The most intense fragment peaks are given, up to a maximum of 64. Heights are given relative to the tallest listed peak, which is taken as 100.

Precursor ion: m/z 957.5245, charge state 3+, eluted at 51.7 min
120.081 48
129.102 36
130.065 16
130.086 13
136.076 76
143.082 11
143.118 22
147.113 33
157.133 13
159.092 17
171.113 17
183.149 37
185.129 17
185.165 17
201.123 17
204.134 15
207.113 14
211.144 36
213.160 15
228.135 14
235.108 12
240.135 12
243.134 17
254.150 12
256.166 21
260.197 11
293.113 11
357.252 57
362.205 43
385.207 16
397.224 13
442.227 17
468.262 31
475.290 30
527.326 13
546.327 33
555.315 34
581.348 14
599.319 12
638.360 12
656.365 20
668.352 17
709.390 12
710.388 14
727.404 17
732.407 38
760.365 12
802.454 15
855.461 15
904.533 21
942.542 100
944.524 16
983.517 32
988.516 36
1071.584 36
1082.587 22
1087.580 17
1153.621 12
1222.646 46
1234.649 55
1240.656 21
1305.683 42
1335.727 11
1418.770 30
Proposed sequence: AALEGLTAQQVASLVIAYEPIWAIGTGK
Confidence: high, 99%
Competing matches: nothing close
PTMs: none
Share of listed intensity explained: 80%
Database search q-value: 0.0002
Residues whose order the peaks leave open: L14-V15, P20-I21, G25-T26
Ions assigned: {"942.542": "y9", "136.076": "immonium Y", "1234.649": "y11", "1222.646": "b13-H2O", "362.205": "y4", "1305.683": "y12", "732.407": "y7", "183.149": "internal PI-CO", "211.144": "internal PI", "1071.584": "y10", "129.102": "y1-H2O", "555.315": "b6", "546.327": "y6", "147.113": "y1", "983.517": "b10", "468.262": "internal PIWA", "475.290": "y5", "1418.770": "y13", "1082.587": "b11", "143.118": "internal GL-CO", "1240.656": "b13", "256.166": "b3", "656.365": "b7", "727.404": "b8", "171.113": "internal GL", "442.227": "b5", "185.129": "internal AL", "185.165": "internal LV-CO", "201.123": "internal SL", "243.134": "internal LE", "159.092": "immonium W", "944.524": "y18++", "385.207": "b4", "855.461": "b9", "213.160": "internal LV", "204.134": "y2", "581.348": "internal PIWAI", "228.135": "internal QV", "207.113": "internal AY-CO", "157.133": "internal AL-CO", "130.086": "y1-NH3", "397.224": "internal PIW", "1153.621": "b12", "235.108": "internal AY", "638.360": "b7-H2O", "709.390": "b8-H2O", "143.082": "b2", "1335.727": "b14-H2O", "293.113": "internal YE"}

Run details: Cleaved with trypsin. Instrument = Q Exactive HF; fragmentation = HCD.